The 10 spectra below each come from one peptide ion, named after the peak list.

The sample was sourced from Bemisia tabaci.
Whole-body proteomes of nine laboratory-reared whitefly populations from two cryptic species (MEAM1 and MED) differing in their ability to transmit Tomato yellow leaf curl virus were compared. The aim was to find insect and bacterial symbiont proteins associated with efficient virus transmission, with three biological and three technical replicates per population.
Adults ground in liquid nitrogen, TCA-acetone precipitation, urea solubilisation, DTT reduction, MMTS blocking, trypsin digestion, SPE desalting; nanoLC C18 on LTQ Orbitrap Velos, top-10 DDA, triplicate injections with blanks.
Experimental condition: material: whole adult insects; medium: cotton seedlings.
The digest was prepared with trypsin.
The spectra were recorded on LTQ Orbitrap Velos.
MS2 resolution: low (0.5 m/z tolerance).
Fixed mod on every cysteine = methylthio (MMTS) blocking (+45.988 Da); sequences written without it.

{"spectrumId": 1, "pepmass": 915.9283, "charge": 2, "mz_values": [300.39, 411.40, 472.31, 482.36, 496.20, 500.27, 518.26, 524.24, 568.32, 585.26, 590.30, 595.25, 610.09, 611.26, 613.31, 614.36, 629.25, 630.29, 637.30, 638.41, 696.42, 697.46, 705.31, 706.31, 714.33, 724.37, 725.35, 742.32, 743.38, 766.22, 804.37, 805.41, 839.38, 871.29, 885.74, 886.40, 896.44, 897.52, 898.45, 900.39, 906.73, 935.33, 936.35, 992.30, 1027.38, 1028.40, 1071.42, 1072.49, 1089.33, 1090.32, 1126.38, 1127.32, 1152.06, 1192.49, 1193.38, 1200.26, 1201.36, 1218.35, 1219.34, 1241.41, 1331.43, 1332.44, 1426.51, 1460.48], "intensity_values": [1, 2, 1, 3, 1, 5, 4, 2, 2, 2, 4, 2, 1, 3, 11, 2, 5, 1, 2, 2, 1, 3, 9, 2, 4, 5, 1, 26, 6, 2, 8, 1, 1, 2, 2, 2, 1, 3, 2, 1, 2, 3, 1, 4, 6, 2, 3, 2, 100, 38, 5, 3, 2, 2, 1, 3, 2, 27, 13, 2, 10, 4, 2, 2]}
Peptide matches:
1. GLEAEIEPGMVDGQETR - secure, 99%
Intensity explained: 82%
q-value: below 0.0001
Neutral mass: 1829.842 Da
Order not shown by the fragments: G1-E5, G13-R17
Annotated peaks: 482.36: b5-H2O, 500.27: b5, 585.26: a6, 590.30: y5, 613.31: b6, 614.36: b6 13C, 705.31: y6, 706.31: y6 13C, 714.33: a7, 724.37: b7-H2O, 725.35: b7-H2O 13C, 742.32: b7, 743.38: b7 13C, 804.37: y7, 805.41: y7 13C, 935.33: y8, 936.35: y8 13C, 992.30: y9, 1027.38: b10, 1028.40: b10 13C, 1071.42: y10-H2O, 1089.33: y10, 1090.32: y10 13C, 1126.38: b11, 1127.32: b11 13C, 1218.35: y11, 1219.34: y11 13C, 1331.43: y12, 1332.44: y12 13C

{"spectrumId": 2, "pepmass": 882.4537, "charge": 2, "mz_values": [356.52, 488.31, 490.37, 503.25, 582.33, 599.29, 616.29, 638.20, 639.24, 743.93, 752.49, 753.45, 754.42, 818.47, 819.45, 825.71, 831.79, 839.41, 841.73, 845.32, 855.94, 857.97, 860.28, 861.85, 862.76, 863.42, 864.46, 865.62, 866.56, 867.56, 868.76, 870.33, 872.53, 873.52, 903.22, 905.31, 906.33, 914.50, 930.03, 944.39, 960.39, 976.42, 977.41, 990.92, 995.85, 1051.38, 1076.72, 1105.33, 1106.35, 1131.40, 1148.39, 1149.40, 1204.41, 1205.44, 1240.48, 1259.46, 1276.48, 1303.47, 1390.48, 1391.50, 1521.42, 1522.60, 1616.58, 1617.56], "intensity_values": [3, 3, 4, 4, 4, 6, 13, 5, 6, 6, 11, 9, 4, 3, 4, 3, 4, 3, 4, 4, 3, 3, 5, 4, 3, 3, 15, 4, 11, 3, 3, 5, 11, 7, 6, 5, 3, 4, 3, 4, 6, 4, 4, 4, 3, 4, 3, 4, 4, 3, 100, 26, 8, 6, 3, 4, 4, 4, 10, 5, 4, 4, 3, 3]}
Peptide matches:
1. LFINQPNALDFDSAAK - secure, 99%
Intensity explained: 48%
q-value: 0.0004
Neutral mass: 1762.893 Da
Order not shown by the fragments: L1-F2, N7-A8, L9-D10, F11-K16
Annotated peaks: 488.31: b4, 599.29: b5-NH3, 616.29: b5, 638.20: y6, 752.49: y14 2+, 866.56: y8, 867.56: y8 13C, 1051.38: y10, 1131.40: y11-NH3, 1148.39: y11, 1149.40: y11 13C, 1259.46: y12-NH3, 1276.48: y12, 1390.48: y13, 1391.50: y13 13C

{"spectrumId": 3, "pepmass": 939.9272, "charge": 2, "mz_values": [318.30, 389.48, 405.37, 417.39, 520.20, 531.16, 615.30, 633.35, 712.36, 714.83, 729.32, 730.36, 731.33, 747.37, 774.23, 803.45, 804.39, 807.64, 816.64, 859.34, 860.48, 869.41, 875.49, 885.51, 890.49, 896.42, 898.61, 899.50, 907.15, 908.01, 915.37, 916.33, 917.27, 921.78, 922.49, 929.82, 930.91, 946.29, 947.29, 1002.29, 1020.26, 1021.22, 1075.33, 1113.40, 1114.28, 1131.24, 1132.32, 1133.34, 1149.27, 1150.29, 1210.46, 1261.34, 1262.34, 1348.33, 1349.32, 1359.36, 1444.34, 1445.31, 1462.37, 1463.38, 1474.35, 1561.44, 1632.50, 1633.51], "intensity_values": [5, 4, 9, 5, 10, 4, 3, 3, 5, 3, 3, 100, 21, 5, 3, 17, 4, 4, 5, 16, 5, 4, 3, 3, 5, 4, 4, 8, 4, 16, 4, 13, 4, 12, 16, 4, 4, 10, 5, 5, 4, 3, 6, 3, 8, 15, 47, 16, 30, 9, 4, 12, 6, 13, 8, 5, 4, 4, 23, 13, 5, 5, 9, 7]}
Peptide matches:
1. VM(ox)AVNSEGESEPLDTER - secure, 99%
Intensity explained: 75%
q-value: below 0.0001
Neutral mass: 1877.840 Da
Order not shown by the fragments: T15-R17
Annotated peaks: 520.20: y4, 531.16: b5, 633.35: y5, 729.32: b7-H2O, 730.36: y6, 731.33: y6 13C, 816.64: y15 2+, 859.34: y7, 860.48: y7 13C, 890.49: y16 2+, 915.37: b9-H2O, 916.33: b9-NH3, 917.27: b9-NH3 13C, 946.29: y8, 947.29: y8 13C, 1002.29: b10-H2O, 1020.26: b10, 1021.22: b10 13C, 1075.33: y9, 1114.28: y10-H2O, 1131.24: b11-H2O, 1132.32: y10, 1133.34: y10 13C, 1149.27: b11, 1150.29: b11 13C, 1261.34: y11, 1262.34: y11 13C, 1348.33: y12, 1349.32: y12 13C, 1359.36: b13, 1444.34: y13-H2O, 1445.31: y13-NH3, 1462.37: y13, 1463.38: y13 13C, 1474.35: b14, 1561.44: y14, 1632.50: y15, 1633.51: y15 13C

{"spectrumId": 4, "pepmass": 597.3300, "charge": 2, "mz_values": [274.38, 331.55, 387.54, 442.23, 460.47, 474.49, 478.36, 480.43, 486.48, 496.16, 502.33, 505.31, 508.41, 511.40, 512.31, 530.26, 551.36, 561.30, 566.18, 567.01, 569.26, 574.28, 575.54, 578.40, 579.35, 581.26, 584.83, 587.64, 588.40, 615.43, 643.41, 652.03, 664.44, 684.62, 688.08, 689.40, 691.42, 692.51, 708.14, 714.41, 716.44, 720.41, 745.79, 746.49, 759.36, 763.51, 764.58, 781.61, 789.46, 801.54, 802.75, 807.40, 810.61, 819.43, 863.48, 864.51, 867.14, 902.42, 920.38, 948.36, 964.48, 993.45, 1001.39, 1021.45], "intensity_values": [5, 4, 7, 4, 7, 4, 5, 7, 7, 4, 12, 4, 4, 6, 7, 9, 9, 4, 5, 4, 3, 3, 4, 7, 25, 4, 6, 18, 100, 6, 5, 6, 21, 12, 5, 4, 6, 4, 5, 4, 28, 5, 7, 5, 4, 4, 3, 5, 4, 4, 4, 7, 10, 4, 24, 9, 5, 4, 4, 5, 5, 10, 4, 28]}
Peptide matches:
1. TAGTFTEVLVR - secure, 99%
Intensity explained: 50%
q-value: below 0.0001
Neutral mass: 1192.645 Da
Order not shown by the fragments: T1-A2, L9-R11
Annotated peaks: 478.36: b5, 486.48: y4, 502.33: y9-H2O 2+, 551.36: a6, 561.30: b6-H2O, 579.35: b6, 588.40: prec-H2O 2+, 615.43: y5, 716.44: y6, 789.46: b8-H2O, 807.40: b8, 863.48: y7, 864.51: y7 13C, 902.42: b9-H2O, 964.48: y8, 1021.45: y9

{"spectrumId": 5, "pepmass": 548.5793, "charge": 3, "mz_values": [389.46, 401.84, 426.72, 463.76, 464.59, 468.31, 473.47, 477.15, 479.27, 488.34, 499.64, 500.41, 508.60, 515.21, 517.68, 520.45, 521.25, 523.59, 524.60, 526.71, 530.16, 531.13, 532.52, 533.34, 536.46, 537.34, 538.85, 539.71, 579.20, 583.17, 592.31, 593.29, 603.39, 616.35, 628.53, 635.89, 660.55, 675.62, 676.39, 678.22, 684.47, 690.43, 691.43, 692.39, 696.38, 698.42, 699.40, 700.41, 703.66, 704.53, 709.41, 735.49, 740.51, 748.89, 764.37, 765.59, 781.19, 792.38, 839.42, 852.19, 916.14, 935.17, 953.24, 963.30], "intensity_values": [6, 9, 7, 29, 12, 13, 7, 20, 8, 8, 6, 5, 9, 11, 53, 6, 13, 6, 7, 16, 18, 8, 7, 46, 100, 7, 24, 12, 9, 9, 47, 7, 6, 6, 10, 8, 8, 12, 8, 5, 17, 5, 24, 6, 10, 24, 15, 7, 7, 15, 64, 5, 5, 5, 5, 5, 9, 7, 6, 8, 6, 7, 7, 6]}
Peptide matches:
1. M(ox)SGGSDDDATVINAFK - probable, 90%
Intensity explained: 27%
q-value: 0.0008
Neutral mass: 1642.716 Da
Order not shown by the fragments: S2-D8, N13-K16
Annotated peaks: 468.31: b10-H2O 2+, 477.15: b10 2+, 479.27: y4, 517.68: b11-H2O 2+, 526.71: b11 2+, 583.17: b12 2+, 592.31: y5, 593.29: y5 13C, 691.43: y6, 692.39: y6 13C, 748.89: y15 2+, 781.19: b8, 792.38: y7, 852.19: b9, 953.24: b10

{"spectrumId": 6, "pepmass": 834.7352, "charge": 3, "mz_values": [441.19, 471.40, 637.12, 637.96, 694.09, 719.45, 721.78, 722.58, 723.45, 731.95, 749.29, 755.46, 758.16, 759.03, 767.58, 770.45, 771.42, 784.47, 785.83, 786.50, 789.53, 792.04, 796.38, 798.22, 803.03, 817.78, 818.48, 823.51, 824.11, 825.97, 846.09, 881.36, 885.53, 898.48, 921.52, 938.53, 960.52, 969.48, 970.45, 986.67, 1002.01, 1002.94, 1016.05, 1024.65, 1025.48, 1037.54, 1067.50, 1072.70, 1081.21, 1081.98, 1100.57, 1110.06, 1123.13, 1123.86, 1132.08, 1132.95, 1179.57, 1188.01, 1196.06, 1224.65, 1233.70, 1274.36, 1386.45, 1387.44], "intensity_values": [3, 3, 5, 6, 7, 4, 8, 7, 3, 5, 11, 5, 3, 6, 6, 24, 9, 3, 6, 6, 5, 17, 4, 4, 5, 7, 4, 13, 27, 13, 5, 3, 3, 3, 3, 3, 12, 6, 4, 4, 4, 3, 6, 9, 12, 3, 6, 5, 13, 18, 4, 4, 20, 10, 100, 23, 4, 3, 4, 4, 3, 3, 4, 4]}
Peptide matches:
1. DIEAAHQDFMDLFAQPSDVKPK - probable, 90%
Intensity explained: 12%
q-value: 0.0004
Neutral mass: 2501.184 Da
Order not shown by the fragments: D1-A4, H6-L12, P16-D18, V19-K22
Annotated peaks: 471.40: y4, 767.58: b13 2+, 770.45: y7, 771.42: y7 13C, 898.48: y8, 969.48: y9, 970.45: y9 13C, 1002.01: y17 2+, 1037.54: y18 2+, 1386.45: b12

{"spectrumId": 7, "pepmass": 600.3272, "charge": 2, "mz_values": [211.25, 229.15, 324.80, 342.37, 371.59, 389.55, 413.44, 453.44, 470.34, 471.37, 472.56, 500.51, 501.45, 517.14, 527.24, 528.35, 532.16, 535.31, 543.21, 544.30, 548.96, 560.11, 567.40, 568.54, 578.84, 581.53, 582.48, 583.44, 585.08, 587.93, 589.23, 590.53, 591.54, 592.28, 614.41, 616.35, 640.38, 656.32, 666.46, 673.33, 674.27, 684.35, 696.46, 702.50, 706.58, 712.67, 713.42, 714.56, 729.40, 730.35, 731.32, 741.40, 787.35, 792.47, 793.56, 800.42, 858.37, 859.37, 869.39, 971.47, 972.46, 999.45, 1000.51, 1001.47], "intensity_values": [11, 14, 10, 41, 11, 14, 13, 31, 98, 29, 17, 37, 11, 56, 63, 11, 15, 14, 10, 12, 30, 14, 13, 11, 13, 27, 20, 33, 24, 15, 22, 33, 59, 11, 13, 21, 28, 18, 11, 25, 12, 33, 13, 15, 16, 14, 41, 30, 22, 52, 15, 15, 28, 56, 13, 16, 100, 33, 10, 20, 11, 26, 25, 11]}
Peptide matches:
1. NNIAFIGPPEK - secure, 99%
Intensity explained: 40%
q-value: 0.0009
Neutral mass: 1198.640 Da
Order not shown by the fragments: P8-K11
Annotated peaks: 229.15: b2, 470.34: y4, 471.37: y4 13C, 527.24: y5, 528.35: y5 13C, 543.21: b5-NH3 or y10 2+, 591.54: prec-H2O 2+, 640.38: y6, 656.32: b6-NH3, 673.33: b6, 674.27: b6 13C, 730.35: b7, 731.32: b7 13C, 787.35: y7, 858.37: y8, 859.37: y8 13C, 971.47: y9, 972.46: y9 13C

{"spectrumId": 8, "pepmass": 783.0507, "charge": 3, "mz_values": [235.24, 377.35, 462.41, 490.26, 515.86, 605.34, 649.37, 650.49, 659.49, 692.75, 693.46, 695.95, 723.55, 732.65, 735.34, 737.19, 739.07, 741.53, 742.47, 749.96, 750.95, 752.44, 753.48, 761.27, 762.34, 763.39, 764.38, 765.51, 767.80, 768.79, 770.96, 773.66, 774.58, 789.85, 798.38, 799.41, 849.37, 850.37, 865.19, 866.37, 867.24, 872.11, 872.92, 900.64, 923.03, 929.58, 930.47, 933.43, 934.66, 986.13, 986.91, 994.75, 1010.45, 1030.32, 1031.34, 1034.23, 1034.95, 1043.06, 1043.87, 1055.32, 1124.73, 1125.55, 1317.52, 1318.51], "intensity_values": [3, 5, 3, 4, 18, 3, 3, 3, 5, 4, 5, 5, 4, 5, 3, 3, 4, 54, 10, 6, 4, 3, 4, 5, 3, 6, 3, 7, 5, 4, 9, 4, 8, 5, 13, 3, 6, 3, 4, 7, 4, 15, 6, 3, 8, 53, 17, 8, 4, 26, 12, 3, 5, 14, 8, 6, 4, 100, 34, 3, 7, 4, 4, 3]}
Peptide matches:
1. VYNLDFNPPKEPGLDDVTGEK - secure, 99%
Intensity explained: 61%
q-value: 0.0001
Neutral mass: 2346.130 Da
Order not shown by the fragments: P9-E11, G13-L14, D15-K21
Annotated peaks: 490.26: b4, 515.86: y10 2+, 605.34: b5, 659.49: b11 2+, 692.75: y13 2+, 735.34: b6-NH3, 741.53: y14 2+, 752.44: b6, 763.39: y7, 764.38: y7 13C, 798.38: y15 2+, 849.37: b7-NH3, 866.37: b7, 867.24: b7 13C, 872.11: y16 2+, 929.58: y17 2+, 933.43: y9, 986.13: y18 2+, 1030.32: y10, 1031.34: y10 13C, 1043.06: y19 2+, 1124.73: y20 2+, 1317.52: b11, 1318.51: b11 13C

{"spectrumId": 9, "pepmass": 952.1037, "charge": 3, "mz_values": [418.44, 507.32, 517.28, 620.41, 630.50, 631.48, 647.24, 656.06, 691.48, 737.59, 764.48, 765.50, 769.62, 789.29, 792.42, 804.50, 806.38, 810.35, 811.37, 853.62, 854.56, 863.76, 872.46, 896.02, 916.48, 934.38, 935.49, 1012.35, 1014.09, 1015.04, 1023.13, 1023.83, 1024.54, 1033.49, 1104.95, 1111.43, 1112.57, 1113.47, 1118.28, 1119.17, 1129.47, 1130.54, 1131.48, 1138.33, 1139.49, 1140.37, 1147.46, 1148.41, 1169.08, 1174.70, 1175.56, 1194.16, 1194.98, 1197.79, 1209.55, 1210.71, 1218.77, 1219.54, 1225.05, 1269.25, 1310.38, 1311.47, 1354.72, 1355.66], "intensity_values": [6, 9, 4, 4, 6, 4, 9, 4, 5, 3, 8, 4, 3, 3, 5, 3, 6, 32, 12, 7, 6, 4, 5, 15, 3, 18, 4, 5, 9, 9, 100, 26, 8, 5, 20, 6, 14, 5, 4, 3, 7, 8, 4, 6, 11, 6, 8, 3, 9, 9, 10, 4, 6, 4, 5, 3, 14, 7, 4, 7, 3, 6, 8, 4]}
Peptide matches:
1. LEFADAYPQYQFAYNVQDAITGDSK - probable, 90%
Intensity explained: 49%
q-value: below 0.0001
Neutral mass: 2853.289 Da
Order not shown by the fragments: L1-A6, P8-Y14, D18-A19, G22-S24
Annotated peaks: 507.32: y5, 517.28: y10 2+, 620.41: y6, 647.24: b6, 789.29: y8-NH3, 806.38: y8, 810.35: b7, 811.37: b7 13C, 916.48: y9-H2O, 934.38: y9, 935.49: y9 13C, 1014.09: y18-H2O 2+, 1023.13: y18 2+, 1033.49: y10, 1104.95: y19 2+, 1129.47: y11-H2O, 1147.46: y11, 1148.41: y11 13C, 1174.70: b20 2+, 1225.05: b21 2+, 1354.72: b24 2+

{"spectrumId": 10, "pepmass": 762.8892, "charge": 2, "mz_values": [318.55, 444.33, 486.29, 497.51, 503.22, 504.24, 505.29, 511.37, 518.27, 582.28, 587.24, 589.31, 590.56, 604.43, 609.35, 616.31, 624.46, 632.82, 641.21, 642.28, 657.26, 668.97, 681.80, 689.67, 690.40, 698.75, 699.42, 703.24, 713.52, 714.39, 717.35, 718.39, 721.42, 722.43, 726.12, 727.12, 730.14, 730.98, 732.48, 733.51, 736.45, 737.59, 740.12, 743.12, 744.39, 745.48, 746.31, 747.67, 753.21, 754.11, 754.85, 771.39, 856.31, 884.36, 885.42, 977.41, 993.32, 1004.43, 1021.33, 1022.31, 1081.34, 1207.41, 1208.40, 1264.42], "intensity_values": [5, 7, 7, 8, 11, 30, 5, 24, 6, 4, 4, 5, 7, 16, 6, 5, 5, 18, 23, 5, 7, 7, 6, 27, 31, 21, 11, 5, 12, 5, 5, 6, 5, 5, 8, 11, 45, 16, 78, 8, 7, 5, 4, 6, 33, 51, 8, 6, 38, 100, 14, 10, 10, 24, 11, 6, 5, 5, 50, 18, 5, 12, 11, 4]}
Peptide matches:
1. RASEGGVNLHWGNK - secure, 99%
Intensity explained: 34%
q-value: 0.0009
Neutral mass: 1523.764 Da
Order not shown by the fragments: R1-E4, G5-V7
Annotated peaks: 486.29: y4-H2O, 504.24: y4, 505.29: y4 13C, 511.37: b10 2+, 604.43: b11 2+, 632.82: b12 2+, 641.21: y5, 642.28: y5 13C, 657.26: b7, 689.67: b13 2+, 771.39: b8, 856.31: a9, 884.36: b9, 885.42: b9 13C, 1004.43: b10-NH3, 1021.33: b10, 1022.31: b10 13C, 1081.34: y10, 1207.41: b11, 1208.40: b11 13C, 1264.42: b12